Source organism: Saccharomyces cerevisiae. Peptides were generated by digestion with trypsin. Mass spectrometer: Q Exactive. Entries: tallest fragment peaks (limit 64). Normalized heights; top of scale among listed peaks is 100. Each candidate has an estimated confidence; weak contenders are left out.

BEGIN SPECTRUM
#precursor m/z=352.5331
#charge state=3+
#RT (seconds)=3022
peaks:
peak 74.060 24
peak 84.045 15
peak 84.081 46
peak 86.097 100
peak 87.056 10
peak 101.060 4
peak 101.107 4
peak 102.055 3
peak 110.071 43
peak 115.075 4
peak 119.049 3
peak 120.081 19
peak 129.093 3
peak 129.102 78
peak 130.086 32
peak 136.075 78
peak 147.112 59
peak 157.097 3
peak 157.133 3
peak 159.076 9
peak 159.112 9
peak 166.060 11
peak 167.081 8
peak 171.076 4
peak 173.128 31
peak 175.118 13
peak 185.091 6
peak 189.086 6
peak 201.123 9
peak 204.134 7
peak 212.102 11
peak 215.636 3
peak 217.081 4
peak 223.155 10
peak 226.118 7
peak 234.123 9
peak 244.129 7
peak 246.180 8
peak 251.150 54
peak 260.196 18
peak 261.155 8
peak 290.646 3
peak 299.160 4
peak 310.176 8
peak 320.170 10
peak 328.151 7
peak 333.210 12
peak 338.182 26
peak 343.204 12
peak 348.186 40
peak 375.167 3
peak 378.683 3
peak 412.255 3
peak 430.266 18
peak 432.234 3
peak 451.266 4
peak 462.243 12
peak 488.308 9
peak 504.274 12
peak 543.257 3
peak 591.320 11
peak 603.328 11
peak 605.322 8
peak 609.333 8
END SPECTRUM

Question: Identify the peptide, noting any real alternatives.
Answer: SIHITGVSNK (0.99)

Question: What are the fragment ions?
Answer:
- 74.060: y1^2
- 84.081: imm(K-17)
- 86.097: imm(L/I)
- 87.056: imm(N)
- 101.107: imm(K)
- 110.071: imm(H)
- 129.102: y1-18
- 130.086: y1-17
- 147.112: y1
- 157.097: int(GV)
- 159.076: int(TG)
- 173.128: a2
- 201.123: b2
- 223.155: int(IH-28)
- 244.129: y2-17
- 251.150: int(IH)
- 261.155: y2
- 320.170: b3-18
- 338.182: b3
- 348.186: y3
- 451.266: b4
- 504.274: y5
- 591.320: b6-18
- 605.322: y6
- 609.333: b6